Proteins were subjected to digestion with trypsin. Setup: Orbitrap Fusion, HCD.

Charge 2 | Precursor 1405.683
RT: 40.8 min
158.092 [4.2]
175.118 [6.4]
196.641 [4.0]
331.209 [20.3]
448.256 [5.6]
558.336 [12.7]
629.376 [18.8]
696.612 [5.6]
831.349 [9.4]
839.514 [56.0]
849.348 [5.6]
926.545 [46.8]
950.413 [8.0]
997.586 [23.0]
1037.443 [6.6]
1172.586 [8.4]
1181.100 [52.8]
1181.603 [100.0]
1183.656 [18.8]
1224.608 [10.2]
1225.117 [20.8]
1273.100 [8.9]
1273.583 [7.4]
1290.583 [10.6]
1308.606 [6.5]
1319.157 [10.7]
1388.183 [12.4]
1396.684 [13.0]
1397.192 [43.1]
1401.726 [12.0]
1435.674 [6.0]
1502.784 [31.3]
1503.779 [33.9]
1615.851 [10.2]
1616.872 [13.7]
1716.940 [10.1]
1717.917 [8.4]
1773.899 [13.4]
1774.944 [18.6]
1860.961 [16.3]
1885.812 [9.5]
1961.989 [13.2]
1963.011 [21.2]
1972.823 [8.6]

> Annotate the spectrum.
y23++ 13C at 1181.603, y8 at 839.514, y23++ at 1181.100, y9 at 926.545, precursor-NH3++ at 1397.192, y13 13C at 1503.779, y13 at 1502.784, y10 at 997.586, y24++ 13C at 1225.117, y3 at 331.209, y6 at 629.376, y11 at 1183.656, y17 at 1860.961, y16 at 1773.899, y18 at 1961.989, precursor-H2O++ at 1396.684, y5 at 558.336, y12 at 1401.726, b15-H2O at 1290.583, y24++ at 1224.608, y14 at 1615.851, y15 at 1716.940, b10-H2O at 831.349, y23-NH3++ at 1172.586, b11 at 950.413, b12 at 1037.443, b15 at 1308.606, y1 at 175.118, b10 at 849.348, y1-NH3 at 158.092

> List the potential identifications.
{"SSSTSPSGSATSGTITW[Dioxidation]WASPIAQVGVR": "fairly high, 90%"}

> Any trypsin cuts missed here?
Missed sites: 0.

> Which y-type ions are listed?
y1, y3, y5, y6, y8, y9, y10, y11, y12, y13, y14, y15, y16, y17, y18, y23 and y24.